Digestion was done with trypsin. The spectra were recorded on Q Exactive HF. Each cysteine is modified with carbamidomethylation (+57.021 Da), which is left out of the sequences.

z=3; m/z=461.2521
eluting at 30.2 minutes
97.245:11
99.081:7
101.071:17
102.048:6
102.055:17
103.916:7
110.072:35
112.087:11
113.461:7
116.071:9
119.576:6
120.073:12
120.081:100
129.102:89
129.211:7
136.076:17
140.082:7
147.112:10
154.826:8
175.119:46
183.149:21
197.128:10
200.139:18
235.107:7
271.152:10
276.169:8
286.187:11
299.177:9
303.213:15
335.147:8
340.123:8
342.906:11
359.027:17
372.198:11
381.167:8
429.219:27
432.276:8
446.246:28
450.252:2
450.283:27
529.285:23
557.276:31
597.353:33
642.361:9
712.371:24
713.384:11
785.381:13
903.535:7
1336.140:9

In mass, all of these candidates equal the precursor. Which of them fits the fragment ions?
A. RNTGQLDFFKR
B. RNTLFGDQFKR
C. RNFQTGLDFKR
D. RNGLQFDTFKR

Option A, RNTGQLDFFKR.

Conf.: fairly high
Annotation: 120.08 (immonium F) | 175.12 (y1) | 597.35 (y4) | 557.28 (b5) | 450.28 (y3) | 429.22 (b4) | 712.37 (y5) | 529.29 (a5) | 101.07 (immonium Q) | 303.21 (y2) | 785.38 (b7) | 372.20 (b3) | 112.09 (immonium R-NH3) | 286.19 (y2-NH3) | 271.15 (b2) | 299.18 (y4++) | 276.17 (internal-FK)